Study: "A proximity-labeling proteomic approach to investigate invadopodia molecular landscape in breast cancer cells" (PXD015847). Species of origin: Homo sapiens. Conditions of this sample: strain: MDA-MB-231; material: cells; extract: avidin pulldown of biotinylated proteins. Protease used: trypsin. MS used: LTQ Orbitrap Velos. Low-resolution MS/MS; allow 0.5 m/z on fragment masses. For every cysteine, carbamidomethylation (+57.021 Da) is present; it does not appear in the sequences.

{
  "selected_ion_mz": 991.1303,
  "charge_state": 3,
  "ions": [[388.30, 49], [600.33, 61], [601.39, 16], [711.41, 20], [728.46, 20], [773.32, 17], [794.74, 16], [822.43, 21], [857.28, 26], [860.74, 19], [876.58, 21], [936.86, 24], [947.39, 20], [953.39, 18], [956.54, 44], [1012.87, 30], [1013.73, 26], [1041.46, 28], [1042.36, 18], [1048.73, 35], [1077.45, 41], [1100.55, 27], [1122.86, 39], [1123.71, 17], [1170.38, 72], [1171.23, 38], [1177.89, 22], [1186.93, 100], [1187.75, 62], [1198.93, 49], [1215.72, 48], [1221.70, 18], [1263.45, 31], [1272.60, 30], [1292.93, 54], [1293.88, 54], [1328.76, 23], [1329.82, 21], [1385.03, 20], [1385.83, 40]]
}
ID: no peptide assigned
Neutral mass: 2970.369 Da